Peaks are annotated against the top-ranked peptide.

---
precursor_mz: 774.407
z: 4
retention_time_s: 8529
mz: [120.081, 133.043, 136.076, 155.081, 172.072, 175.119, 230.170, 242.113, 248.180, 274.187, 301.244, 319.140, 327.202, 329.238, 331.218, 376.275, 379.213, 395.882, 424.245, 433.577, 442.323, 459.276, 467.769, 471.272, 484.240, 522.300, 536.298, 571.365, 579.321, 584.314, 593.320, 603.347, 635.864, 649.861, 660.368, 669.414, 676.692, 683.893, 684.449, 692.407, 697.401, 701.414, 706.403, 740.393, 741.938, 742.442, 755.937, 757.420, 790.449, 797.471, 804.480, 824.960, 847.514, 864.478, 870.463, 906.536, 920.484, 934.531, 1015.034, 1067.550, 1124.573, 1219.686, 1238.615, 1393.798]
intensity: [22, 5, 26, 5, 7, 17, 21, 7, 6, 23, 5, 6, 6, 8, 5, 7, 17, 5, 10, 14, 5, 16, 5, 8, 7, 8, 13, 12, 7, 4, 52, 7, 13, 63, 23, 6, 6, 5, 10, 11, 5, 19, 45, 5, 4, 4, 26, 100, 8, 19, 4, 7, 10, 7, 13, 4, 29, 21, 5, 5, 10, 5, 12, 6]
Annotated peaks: imm(F) at 120.081; imm(C(cam)) at 133.043; imm(Y) at 136.076; int(PG) at 155.081; int(NG) at 172.072; y1 at 175.119; cleaved tag at 230.170; int(PGS) at 242.113; y2 at 274.187; int(NGF) at 319.140; b1 at 331.218; y7++ at 379.213; b8+++ at 395.882; b9+++ at 433.577; b2 at 459.276; b6++ at 467.769; b10+++ at 471.272; int(PGSIE) at 484.240; b7++ at 536.298; b8-H2O++ at 584.314; b8++ at 593.320; y5 at 603.347; b9++ at 649.861; y6 at 660.368; b4 at 669.414; b16+++ at 676.692; b10-H2O++ at 697.401; b10++ at 706.403; y7-NH3 at 740.393; b11++ at 755.937; y7 at 757.420; b5 at 797.471; b13-H2O++ at 870.463; a6 at 906.536; y8 at 920.484; b6 at 934.531; y9 at 1067.550; y10 at 1124.573; y11 at 1238.615; b10-H2O at 1393.798
Match: [+229.1629]-TQPLQHHNLLVC[+57.0215]SVNGFYPGSIEVR, confident
PTMs: a TMT 6/10/11-plex tag on the N-terminus and carbamidomethylation on C12; Monoisotopic mass: 3093.6021 Da; Intensity explained: 79%; Bonds covered: 19 of 24; Protein's organism: Homo sapiens

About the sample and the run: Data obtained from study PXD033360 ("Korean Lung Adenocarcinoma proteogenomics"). The sample was prepared from Homo sapiens. Sample conditions: material: lung tissue; clinical group: never-smoker lung adenocarcinoma without EGFR or ALK alteration; extract: tryptic peptides, high-pH reversed-phase fraction, global proteome; fraction: 10. The protease used was trypsin. Peptides were fragmented with HCD and the spectra were recorded on Q Exactive.